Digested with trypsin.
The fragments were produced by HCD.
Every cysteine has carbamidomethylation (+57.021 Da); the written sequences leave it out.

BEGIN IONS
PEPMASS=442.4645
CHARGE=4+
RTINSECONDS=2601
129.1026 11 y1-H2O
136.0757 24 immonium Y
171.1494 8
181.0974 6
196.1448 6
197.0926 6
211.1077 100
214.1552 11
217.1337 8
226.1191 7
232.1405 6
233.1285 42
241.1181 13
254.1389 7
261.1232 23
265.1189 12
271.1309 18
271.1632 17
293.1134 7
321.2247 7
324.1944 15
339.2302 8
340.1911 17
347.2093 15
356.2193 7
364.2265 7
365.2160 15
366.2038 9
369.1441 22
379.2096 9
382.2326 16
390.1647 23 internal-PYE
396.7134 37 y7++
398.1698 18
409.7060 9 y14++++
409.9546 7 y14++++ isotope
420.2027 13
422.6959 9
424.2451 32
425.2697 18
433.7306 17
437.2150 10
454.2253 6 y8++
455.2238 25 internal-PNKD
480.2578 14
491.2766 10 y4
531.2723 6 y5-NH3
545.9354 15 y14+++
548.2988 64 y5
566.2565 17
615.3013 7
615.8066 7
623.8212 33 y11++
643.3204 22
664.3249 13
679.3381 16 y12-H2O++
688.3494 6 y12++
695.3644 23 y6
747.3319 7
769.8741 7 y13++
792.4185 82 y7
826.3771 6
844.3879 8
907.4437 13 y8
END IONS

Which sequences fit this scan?
* MPYEPNKDPFGGMRK (confidence 99%)